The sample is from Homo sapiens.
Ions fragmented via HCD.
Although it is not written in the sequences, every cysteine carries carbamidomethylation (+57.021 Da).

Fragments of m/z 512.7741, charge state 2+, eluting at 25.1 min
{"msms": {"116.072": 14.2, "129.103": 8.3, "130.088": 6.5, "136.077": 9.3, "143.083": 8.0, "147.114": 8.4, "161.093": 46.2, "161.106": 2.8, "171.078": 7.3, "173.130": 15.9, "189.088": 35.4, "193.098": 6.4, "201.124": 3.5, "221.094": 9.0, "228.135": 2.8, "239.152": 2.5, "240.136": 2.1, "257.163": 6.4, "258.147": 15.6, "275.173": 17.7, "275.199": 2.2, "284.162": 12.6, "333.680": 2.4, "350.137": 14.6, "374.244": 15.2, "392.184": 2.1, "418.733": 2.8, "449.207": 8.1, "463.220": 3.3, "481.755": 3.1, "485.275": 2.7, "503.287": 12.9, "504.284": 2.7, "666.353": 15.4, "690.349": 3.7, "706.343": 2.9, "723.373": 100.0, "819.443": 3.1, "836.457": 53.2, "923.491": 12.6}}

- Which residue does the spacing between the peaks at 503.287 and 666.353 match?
  Gap 163.066: tyrosine (Y), residue mass 163.063.

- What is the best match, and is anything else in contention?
  TSLGYEVQK
Posterior probability: 0.99

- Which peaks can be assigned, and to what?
  y1 +K = 147.114, y2 +Q = 275.173, y3 +V = 374.244, y4 +E = 503.287, y5 +Y = 666.353, y5++ = 333.680, y6 +G = 723.373, y7 +L = 836.457, y7++ = 418.733, y8 +S = 923.491, b2 +TS = 189.088, y1-H2O = 129.103, y1-NH3 = 130.088, y2-H2O = 257.163, y2-NH3 = 258.147, y4-H2O = 485.275, y6-NH3 = 706.343, b2-H2O = 171.078, b3-H2O = 284.162, a2 = 161.093, int SL-CO = 173.130, int GY-CO = 193.098, int SL = 201.124, int GY = 221.094, int VQ = 228.135, int GYE = 350.137, int YEV = 392.184, int GYEV = 449.207, int LGYE = 463.220, immonium Y = 136.077

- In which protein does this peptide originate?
  CASP8 and FADD-like apoptosis regulator (CFLAR, O15519), residues 272 to 280.

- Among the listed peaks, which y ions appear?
  y1, y2, y3, y4, y5, y6, y7 and y8.

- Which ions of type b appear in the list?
  b2.

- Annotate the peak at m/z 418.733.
  m/z 418.733: y7++, the last 7 residues (LGYEVQK), charge 2+.